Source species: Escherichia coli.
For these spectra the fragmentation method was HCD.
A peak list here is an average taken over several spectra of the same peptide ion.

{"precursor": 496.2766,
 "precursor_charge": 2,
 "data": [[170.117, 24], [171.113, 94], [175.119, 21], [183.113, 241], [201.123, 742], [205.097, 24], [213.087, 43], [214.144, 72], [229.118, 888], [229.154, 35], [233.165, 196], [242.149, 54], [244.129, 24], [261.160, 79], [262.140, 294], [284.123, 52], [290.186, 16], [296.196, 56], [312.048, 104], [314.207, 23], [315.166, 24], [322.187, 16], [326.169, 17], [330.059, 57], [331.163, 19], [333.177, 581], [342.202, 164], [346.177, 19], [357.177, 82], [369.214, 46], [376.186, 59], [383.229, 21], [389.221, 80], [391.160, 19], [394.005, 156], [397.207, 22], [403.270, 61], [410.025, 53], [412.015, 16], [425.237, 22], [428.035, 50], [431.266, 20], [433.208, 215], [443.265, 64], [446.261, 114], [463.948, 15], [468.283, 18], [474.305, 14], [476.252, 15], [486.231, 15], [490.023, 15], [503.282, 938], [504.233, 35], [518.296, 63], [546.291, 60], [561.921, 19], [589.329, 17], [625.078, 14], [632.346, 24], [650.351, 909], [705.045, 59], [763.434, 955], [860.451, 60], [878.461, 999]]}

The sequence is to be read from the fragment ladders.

The 2+ precursor ion, m/z 496.2766, has neutral mass 990.539 Da.

Here is the y series, read from the C-terminus and starting from water plus a proton (19.018):
y2 262.140: +243.122 = possibly D + K, or R + S
y3 333.177: +71.037 = A
y4 446.261: +113.084 = L/I
y5 503.282: +57.021 = G
y6 650.351: +147.069 = F
y7 763.434: +113.083 = L/I
y8 878.461: +115.027 = D
The last y ion falls 113.08 short of MH+, which corresponds to L/I

b ions in order from the N-terminus, measured from a proton (1.007):
b2 229.118: +228.111 = possibly D + L/I, or E + V, or M + P
b3 342.202: +113.084 = L/I
b5 546.291: +204.089 = possibly F + G

That gives LDLFGLA[243.122 Da]; these steps do not settle the rest. I and L are not distinguished.

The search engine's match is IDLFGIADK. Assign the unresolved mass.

Gap 243.122 -> DK (243.122)
The whole peptide comes to 990.539 Da, against 990.539 measured.

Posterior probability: 99%
Peaks accounted for: 878.461: y8+ | 763.434: y7+ | 503.282: y5+ | 650.351: y6+ | 229.118: b2+ | 201.123: a2+ | 333.177: y3+ | 262.140: y2+ | 433.208: int DLFG | 233.165: int LF-CO | 342.202: b3+ | 446.261: y4+ | 171.113: int GI | 357.177: int GIAD | 389.221: int FGIA | 261.160: int LF | 518.296: a5+ | 860.451: y8-H2O+ | 546.291: b5+ | 376.186: int DLF | 242.149: int GIA | 632.346: y6-H2O+ | 205.097: int FG | 315.166: y3-H2O+ | 244.129: y2-H2O+ | 314.207: a3+ | 431.266: int LFGI